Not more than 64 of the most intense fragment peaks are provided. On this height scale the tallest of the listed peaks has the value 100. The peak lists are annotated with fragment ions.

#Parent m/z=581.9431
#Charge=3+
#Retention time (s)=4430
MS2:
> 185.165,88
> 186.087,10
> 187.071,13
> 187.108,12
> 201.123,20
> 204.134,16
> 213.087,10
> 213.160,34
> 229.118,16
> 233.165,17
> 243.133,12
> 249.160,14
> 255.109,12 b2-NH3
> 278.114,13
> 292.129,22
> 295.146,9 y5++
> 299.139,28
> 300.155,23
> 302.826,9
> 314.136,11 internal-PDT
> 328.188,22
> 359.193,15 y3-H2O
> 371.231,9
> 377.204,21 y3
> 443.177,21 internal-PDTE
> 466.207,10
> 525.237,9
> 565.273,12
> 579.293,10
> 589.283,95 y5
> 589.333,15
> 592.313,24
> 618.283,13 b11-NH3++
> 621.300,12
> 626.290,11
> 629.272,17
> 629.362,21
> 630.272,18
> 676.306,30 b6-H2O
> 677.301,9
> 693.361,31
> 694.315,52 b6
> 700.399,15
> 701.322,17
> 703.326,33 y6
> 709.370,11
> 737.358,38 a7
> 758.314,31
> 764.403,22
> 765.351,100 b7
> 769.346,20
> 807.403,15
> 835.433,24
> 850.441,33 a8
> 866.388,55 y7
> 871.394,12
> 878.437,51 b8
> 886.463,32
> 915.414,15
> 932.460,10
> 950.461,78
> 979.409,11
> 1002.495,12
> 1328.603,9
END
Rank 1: DRYTASAIYNPDTEK [probable, 90%]
Precursor error: -2.1 ppm; Backbone bonds with an ion: 6 of 14; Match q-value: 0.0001; From protein: Uncharacterized protein (CT0984, Q8KDR1); Precursor neutral mass: 1742.807 Da; Stretches of unproven order: D1-S6, P11-D12, T13-K15
Likely co-fragmented peptide: VLDAATGQM(+15.99)LK (2+, m/z 581.81): b2 213.16, b3 328.19, y5 592.31, y6 693.36, y7 764.40, y8 835.43, y9 950.46

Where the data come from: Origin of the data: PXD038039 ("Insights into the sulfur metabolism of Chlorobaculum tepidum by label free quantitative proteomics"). Taxon: Chlorobaculum tepidum TLS. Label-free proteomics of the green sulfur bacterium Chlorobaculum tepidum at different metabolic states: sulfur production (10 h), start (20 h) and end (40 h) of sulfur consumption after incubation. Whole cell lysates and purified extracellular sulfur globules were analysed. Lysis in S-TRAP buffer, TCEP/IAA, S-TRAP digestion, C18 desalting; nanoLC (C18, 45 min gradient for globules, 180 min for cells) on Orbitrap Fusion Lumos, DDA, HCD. The digesting enzyme was trypsin. Fragmentation | HCD.